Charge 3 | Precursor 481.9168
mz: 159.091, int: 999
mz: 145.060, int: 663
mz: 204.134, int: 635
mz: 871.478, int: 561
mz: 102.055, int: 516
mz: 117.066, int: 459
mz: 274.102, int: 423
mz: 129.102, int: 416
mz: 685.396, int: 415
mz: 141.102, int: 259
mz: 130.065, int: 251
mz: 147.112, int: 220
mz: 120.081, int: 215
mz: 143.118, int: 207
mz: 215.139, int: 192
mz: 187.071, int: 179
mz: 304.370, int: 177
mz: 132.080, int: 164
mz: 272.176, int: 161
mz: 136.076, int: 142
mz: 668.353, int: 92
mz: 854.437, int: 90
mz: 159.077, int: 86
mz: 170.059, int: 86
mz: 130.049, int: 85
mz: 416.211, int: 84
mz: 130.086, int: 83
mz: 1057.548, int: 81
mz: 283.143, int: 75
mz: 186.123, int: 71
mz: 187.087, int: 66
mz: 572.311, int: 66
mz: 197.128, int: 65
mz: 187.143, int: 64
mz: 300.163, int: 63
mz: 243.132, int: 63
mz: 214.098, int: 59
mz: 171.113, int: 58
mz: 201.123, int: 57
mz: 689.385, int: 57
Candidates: {"SGELWWLRPDGK": "very strong, 99%"}
PTMs: none; Elemental formula: C67H98N18O18; Calculated mass: 1442.7306 Da; Error: -1.4 ppm; Backbone bonds with an ion: 9 of 11; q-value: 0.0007; Neutral mass: 1442.729 Da; Residues whose order the peaks leave open: S1-G2, P9-D10
Identified fragments: y1+ 147.11; y2+ 204.13; y4+ 416.21; y5+ 572.31; y6+ 685.40; y7+ 871.48; y8+ 1057.55; b2+ 145.06; b3+ 274.10; y1-H2O+ 129.10; y1-NH3+ 130.09; y2-H2O+ 186.12; y7-NH3+ 854.44; a2+ 117.07; int(GE-CO) 159.08; int(GE) 187.07; int(EL-CO) 215.14; int(EL) 243.13; imm(E) 102.06; imm(W) 159.09

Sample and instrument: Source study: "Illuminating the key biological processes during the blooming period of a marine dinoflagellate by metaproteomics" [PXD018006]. The sample originates from Prorocentrum donghaiense. Sample conditions: material: cells (field phytoplankton); setting: coastal sea, dinoflagellate bloom area; extract: tryptic peptides, high-pH reversed-phase fraction. Proteolytic enzyme: trypsin. Spectra were acquired by HCD fragmentation; the instrument was Q Exactive HF.